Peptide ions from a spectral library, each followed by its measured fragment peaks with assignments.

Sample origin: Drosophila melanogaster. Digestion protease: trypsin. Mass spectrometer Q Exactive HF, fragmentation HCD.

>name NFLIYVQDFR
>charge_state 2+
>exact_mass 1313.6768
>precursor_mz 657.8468
MZ  Intensity  assignment
101.072  6  immonium Q
110.071  7
120.081  65  immonium F
129.102  9
130.065  13
136.076  17  immonium Y
147.113  5
158.093  7  y1-NH3
173.128  5
175.087  12
175.119  19  y1
199.181  11  int(LI-CO)
201.124  4
217.097  15
227.176  6  int(LI)
233.165  5  int(FL-CO)
234.124  100  a2
244.091  4  int(QD)
245.093  5  b2-NH3
249.160  5  int(IY-CO)
261.160  5  int(FL)
262.119  63  b2
263.119  6
277.155  5  int(IY)
305.160  6  y2-NH3
316.166  17
322.187  83  y2
357.192  11  b3-H2O
358.173  8  b3-NH3
375.203  79  b3
437.216  5  y3
548.242  5  y4-NH3
565.273  13  y4
664.342  24  y5
810.381  5  y6-NH3
827.405  87  y6
831.489  12
940.489  70  y7
1053.573  47  y8
1210.633  6
Confidence: 99%

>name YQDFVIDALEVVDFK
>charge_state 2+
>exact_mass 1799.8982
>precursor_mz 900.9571
MZ  Intensity  assignment
101.071  9  immonium Q
110.071  9
120.081  33  immonium F
129.102  22  y1-H2O
136.075  100  immonium Y
147.112  13  y1
181.097  33
186.087  7
243.134  6  int(LE)
244.092  18  int(QD)
263.101  12  int(DF)
275.102  13  b2-NH3
292.128  35  b2
294.181  22  y2
300.153  8  int(IDA)
301.114  6
314.169  6  int(ALE)
362.170  15  int(DFV)
390.126  8  b3-NH3
391.160  8  int(QDF)
407.155  41  b3
409.207  13  y3
414.198  6
429.197  12  int(DALE)
508.277  20  y4
526.225  8  a4
528.265  12
542.280  6
554.223  6  b4
607.344  13  y5
641.351  10
736.388  9  y6
903.436  6
920.503  10  y8
1035.535  16  y9
1148.614  25  y10
1247.692  10  y11
1248.663  6
1509.772  7  y13
1510.791  8
Confidence: 99%

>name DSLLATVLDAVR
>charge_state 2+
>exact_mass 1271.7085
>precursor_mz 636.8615
MZ  Intensity  assignment
101.071  11
102.055  8
110.071  40
120.080  73
129.102  30
130.086  11
133.085  9
136.075  29
143.118  10
147.113  28
158.092  8  y1-NH3
159.075  8
159.091  12
175.071  8  a2
175.118  59  y1
185.128  8  int(LA)
199.180  11
200.138  8
201.122  19  int(SL)
203.066  12  b2
215.136  9
270.144  10
298.139  77  b3-H2O
309.090  19
316.149  42  b3
327.098  9
345.222  44  y3
399.689  9
429.231  8  b4
484.725  29
485.220  11
557.264  8
573.332  28  y5
672.399  28  y6
701.313  7
773.450  75  y7
826.475  21  y8-H2O
844.485  100  y8
957.575  51  y9
968.422  10
Confidence: 99%

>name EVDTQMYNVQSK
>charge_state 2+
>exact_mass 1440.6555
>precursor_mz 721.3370
MZ  Intensity  assignment
101.071  20  immonium Q
102.055  14  a1
129.102  26  y1-H2O
130.086  10  y1-NH3
136.076  17  immonium Y
147.113  17  y1
175.119  10
183.113  54
189.087  17  int(DT-CO)
199.072  17  int(DT-H2O)
201.124  100  a2
211.108  37  b2-H2O
216.098  13  int(QS)
217.082  23  int(DT)
229.118  13  b2
230.113  16  int(TQ)
234.145  28  y2
278.114  14  int(YN)
326.135  26  b3-H2O
327.131  16  int(DTQ-H2O)
344.193  21  y3-H2O
345.140  13  int(DTQ)
345.178  23  y3-NH3
362.204  28  y3
377.183  8  int(YNV)
409.165  20
427.182  25  b4-H2O
461.272  21  y4
537.229  11
575.317  30  y5
687.710  10
688.044  21
688.378  13
738.379  48  y6
787.367  9
869.418  48  y7
980.454  16  y8-NH3
997.477  12  y8
1098.526  11  y9
1213.553  18  y10
Confidence: 99%

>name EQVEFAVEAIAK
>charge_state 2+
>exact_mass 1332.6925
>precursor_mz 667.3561
MZ  Intensity  assignment
102.055  32  a1
120.081  27  immonium F
129.066  57
129.102  17  y1-H2O
130.086  7  y1-NH3
136.076  10
147.076  24
147.113  15  y1
171.113  9  int(AV)
200.139  7  y2-H2O
201.124  14  y2-NH3
212.103  16
218.150  28  y2
223.071  11
229.118  36  int(VE)
240.098  100  b2-H2O
241.082  14  b2-NH3
258.108  55  b2
294.145  11
300.155  22  int(AVE)
311.171  27
331.234  16  y3
339.166  41  b3-H2O
348.156  9  int(EFA)
371.193  20  int(AVEA)
376.188  8  int(VEF)
402.271  24  y4
429.211  7
447.224  15  int(VEFA)
468.209  13  b4-H2O
518.260  14
531.315  25  y5
558.255  7
630.384  22  y6
647.303  15
701.420  37  y7
746.375  7
848.488  36  y8
977.531  28  y9
1076.599  19  y10
Confidence: 99%

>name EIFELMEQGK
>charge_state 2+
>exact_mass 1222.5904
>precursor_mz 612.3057
MZ  Intensity  assignment
102.055  11  a1
110.072  20
120.081  100  immonium F
129.066  9
129.102  25  y1-H2O
130.086  10  y1-NH3
136.076  27
147.113  18  y1
175.119  10
185.165  17
197.128  19
201.123  8
204.134  11  y2
215.139  55  a2
219.113  13
226.155  7
231.114  8
243.134  15  b2
244.165  33
249.123  18  int(FE-CO)
277.118  26  int(FE)
314.184  6  y3-H2O
315.166  12  y3-NH3
315.203  8
326.171  7
332.194  10  y3
372.196  7  b3-H2O
390.203  8  b3
443.224  7  y4-H2O
461.236  9  y4
592.275  15  y5
697.330  12
704.435  6
705.357  21  y6
751.444  6
796.398  13
834.401  9  y7
909.481  7
981.481  13  y8
1011.456  9
Confidence: 99%